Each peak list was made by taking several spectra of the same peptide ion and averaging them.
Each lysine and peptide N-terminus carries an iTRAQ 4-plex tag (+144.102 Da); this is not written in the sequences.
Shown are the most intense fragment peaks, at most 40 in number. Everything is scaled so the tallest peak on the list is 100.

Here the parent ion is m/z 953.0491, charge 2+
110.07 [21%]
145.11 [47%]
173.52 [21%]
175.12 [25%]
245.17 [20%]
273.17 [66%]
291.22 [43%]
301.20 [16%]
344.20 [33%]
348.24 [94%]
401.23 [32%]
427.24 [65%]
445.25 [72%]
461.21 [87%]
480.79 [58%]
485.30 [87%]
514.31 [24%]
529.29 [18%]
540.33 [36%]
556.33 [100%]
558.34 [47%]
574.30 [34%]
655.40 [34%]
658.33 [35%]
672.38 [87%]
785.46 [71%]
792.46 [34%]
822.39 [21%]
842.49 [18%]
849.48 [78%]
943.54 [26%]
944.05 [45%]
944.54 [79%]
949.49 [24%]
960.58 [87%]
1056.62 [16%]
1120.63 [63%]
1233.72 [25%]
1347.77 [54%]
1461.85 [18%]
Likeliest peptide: QATINIGTIGHVAHGK, probability 0.99
Modifications: only the fixed ones
Formula: C78[13C]6H141N25[15N]2O23
Theoretical neutral mass: 1904.0836 Da
Explained intensity: 73%
Order not fixed by the main ion series: none
Peak labels: 556.33 is y4 | 348.24 is y2 | 672.38 is b5 | 485.30 is y3 | 944.54 is parent-17^2 | 849.48 is y7 | 445.25 is b3 | 785.46 is b6 | 273.17 is b1 | 427.24 is b3-18 | 1120.63 is y10 | 1347.77 is y12 | 558.34 is b4 | 145.11 is intact tag | 944.05 is parent-18^2 | 291.22 is y1 | 540.33 is b4-18 | 655.40 is y5 | 792.46 is y6 | 344.20 is b2 | 943.54 is b8 | 1233.72 is y11 | 110.07 is imm H | 245.17 is a1 | 842.49 is b7 | 1056.62 is b9

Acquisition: The biological source of the sample is Plasmodium falciparum. Frag. method: HCD.